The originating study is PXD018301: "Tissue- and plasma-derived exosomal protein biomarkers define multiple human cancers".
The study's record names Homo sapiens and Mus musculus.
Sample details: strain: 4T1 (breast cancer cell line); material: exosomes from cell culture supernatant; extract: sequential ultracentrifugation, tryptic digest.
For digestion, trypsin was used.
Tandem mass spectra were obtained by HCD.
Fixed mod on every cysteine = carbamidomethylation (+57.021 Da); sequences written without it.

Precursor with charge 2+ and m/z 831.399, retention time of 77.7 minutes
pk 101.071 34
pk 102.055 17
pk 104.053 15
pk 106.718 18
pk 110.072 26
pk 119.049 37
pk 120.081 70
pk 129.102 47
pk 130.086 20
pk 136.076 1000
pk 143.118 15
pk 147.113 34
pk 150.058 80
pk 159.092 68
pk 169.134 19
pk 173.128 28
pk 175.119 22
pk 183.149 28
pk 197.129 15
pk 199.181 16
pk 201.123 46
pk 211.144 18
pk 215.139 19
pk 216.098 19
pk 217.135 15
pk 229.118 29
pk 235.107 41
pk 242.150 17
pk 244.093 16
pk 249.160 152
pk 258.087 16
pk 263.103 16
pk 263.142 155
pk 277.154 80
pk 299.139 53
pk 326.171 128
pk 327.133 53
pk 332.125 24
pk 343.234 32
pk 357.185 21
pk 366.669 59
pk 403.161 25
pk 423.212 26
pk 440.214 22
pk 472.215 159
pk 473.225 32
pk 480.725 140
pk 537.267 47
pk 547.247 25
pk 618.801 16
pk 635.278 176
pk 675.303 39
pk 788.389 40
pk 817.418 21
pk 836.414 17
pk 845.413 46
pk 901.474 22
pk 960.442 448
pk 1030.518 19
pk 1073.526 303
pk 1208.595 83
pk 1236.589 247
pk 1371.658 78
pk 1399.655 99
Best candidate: RAEDYPIDLYYLM 99%
Modified residues: none | Formula: C77H112N16O23S | Theoretical neutral mass: 1660.7807 Da | Backbone bonds with an ion: 10 of 12 | Peptide ends: one end was not made by the enzyme | Order not fixed by the main ion series: R1-E3
What each peak is: 150.058 (y1) | 263.142 (y2) | 357.185 (b3) | 472.215 (b4) | 635.278 (b5) | 366.669 (b6^2) | 845.413 (b7) | 423.212 (b7^2) | 960.442 (b8) | 480.725 (b8^2) | 1073.526 (b9) | 537.267 (b9^2) | 1236.589 (b10) | 618.801 (b10^2) | 1399.655 (b11) | 817.418 (a7) | 1208.595 (a10) | 1371.658 (a11) | 183.149 (int. PI-28) | 201.123 (int. ID-28) | 211.144 (int. PI) | 229.118 (int. ID) | 249.160 (int. LY-28) | 277.154 (int. LY) | 299.139 (int. YY-28) | 326.171 (int. PID) | 327.133 (int. YY) | 102.055 (imm(E)) | 104.053 (imm(M)) | 136.076 (imm(Y))